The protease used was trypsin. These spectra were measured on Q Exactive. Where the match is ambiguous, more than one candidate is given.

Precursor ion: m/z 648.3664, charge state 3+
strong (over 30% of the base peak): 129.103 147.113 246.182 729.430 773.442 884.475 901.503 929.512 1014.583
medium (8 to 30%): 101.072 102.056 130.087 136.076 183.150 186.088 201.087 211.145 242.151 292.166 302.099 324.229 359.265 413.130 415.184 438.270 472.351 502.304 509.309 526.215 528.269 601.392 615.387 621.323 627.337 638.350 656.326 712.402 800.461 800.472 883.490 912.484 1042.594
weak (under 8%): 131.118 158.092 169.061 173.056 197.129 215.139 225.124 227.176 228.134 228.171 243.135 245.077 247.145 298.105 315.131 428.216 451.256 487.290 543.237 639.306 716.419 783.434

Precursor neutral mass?
1942.077 Da. Working: subtract the proton mass 1.00728 from the m/z, then multiply by 3.

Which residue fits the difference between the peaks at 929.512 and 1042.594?
Difference 113.082, in line with leucine or isoleucine (L/I) (residue mass 113.084).

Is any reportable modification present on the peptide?
No, none.

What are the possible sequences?
KYPLLNAEIQGDELIVK [99%]

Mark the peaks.
y1 = 147.113, y2 = 246.182, y3 = 359.265, y4 = 472.351, y5 = 601.392, y6 = 716.419, y7 = 773.442, y8 = 901.503, y8 2+ = 451.256, y9 = 1014.583, b2 = 292.166, b4 = 502.304, b5 = 615.387, b6 = 729.430, b7 = 800.472, b8 = 929.512, b9 = 1042.594, y1-H2O = 129.103, y1-NH3 = 130.087, y2-H2O = 228.171, y8-H2O = 883.490, y8-NH3 = 884.475, b6-NH3 = 712.402, b7-NH3 = 783.434, b8-NH3 = 912.484, internal NA-CO = 158.092, internal GD = 173.056, internal PL-CO = 183.150, internal NA = 186.088, internal AE = 201.087, internal PL = 211.145, internal EI-CO = 215.139, internal EI-H2O = 225.124, internal LL = 227.176, internal LN = 228.134, internal IQ = 242.151, internal EI = 243.135, internal DE = 245.077, internal GDE = 302.099, internal NAE = 315.131, internal PLL = 324.229, internal GDEL = 415.184, internal LNAE = 428.216, internal PLLN = 438.270, internal YPLL = 487.290, internal PLLNA = 509.309, internal PLLNAE = 638.350, imm Q = 101.072, imm E = 102.056, imm Y = 136.076

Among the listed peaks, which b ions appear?
b2, b4, b5, b6, b7, b8 and b9.